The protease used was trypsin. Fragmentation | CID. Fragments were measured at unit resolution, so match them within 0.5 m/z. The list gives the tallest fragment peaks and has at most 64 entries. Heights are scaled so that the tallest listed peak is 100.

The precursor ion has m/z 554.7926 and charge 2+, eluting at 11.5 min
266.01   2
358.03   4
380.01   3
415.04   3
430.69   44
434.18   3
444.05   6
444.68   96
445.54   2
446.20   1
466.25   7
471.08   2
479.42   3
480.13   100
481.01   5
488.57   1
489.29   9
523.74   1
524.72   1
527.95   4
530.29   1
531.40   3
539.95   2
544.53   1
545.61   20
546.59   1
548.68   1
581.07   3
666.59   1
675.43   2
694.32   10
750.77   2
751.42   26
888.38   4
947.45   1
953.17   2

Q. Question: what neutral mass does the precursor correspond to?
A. Using (m/z − 1.00728) × 2, the mass is 1107.571 Da.

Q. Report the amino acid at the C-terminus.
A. M, methionine.

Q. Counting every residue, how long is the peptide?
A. It contains 7 residues.

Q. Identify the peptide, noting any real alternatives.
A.
1) [iTRAQ8plex]-EFIGHAM (confidence 0.99)

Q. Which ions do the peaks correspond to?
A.
| m/z | ion |
|---|---|
| 358.03 | y3 |
| 415.04 | y4 |
| 434.18 | b1 |
| 444.68 | b5^2 |
| 480.13 | b6^2 |
| 545.61 | prec-H2O^2 |
| 694.32 | b3 |
| 751.42 | b4 |
| 888.38 | b5 |

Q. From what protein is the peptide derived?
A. Rab GDP-dissociation inhibitor (GDI1, P39958), residues 191 to 197.